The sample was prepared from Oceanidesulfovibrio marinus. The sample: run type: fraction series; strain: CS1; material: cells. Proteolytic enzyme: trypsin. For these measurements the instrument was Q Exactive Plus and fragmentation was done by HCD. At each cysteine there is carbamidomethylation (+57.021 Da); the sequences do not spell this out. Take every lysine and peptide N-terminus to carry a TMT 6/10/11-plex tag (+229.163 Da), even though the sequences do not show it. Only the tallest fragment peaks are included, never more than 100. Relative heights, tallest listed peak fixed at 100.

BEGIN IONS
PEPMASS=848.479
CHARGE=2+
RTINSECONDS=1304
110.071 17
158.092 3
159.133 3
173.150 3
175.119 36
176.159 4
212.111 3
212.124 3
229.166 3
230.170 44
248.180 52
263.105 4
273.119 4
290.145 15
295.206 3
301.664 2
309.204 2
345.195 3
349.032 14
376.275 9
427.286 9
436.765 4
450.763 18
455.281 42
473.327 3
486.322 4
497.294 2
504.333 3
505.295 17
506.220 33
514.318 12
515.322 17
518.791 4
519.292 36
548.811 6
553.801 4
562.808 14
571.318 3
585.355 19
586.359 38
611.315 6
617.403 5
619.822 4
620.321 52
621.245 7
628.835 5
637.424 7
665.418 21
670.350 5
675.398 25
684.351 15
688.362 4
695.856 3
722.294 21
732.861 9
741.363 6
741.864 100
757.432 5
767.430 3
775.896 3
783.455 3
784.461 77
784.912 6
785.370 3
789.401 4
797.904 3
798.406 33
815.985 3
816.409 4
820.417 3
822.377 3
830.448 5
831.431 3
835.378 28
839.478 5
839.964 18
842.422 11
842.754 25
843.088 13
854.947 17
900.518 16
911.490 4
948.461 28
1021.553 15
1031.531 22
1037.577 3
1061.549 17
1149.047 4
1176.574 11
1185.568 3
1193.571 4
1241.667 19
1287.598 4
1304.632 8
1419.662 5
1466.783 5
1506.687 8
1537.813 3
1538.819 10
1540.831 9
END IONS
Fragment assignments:
m/z 376.28: y1 +K
m/z 504.33: y2 +Q
m/z 675.40: y4 +GN
m/z 1031.53: y8
m/z 1241.67: y10 +PL
m/z 455.28: b2 +PQ
m/z 665.42: b4 +PL
m/z 1021.55: b8
m/z 486.32: y2-H2O
m/z 1061.55: b9-NH3
m/z 427.29: a2
m/z 637.42: a4
m/z 839.96: p-NH3++
m/z 230.17: whole tag
Best hit: PQPLPSGDGNQK (0.40)